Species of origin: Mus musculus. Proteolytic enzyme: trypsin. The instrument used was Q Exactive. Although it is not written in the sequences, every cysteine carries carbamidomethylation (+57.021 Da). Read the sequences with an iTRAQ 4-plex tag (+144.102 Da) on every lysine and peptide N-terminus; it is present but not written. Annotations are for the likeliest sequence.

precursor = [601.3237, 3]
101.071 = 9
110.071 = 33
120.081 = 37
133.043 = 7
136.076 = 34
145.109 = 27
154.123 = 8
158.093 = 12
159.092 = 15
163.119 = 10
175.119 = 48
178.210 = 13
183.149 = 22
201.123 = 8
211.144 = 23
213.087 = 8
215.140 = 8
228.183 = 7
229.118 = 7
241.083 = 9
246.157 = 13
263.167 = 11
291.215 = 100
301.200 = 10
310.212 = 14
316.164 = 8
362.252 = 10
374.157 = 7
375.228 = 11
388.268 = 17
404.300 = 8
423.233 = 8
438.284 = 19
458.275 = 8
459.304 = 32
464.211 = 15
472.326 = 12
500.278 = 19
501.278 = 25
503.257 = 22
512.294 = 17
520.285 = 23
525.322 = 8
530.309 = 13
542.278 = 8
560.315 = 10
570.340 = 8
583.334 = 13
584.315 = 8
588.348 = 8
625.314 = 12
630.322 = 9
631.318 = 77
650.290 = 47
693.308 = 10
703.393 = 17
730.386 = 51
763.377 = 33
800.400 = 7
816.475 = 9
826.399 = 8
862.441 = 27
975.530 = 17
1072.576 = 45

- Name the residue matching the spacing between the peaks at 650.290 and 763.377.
  Peak-to-peak difference 113.087; matches leucine or isoleucine (L/I), residue mass 113.084.

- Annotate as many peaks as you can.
  175.119 [y1 +R], 464.211 [y4 +SSD], 650.290 [y5 +W], 763.377 [y6 +L], 862.441 [y7 +V], 975.530 [y8 +L], 1072.576 [y9 +P], 246.157 [b1 +T], 503.257 [b3 +EQ], 631.318 [b4 +Q], 730.386 [b5 +V], 158.093 [y1-NH3], 310.212 [internal-VPL], 101.071 [Imm-Q], 159.092 [Imm-W], 145.109 [cleaved tag]

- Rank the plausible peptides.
  TEQQVPLVLWSSDR
Confidence in the match: 0.99

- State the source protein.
  V-type proton ATPase subunit S1 (Atp6ap1, Q9R1Q9), residues 35 to 48.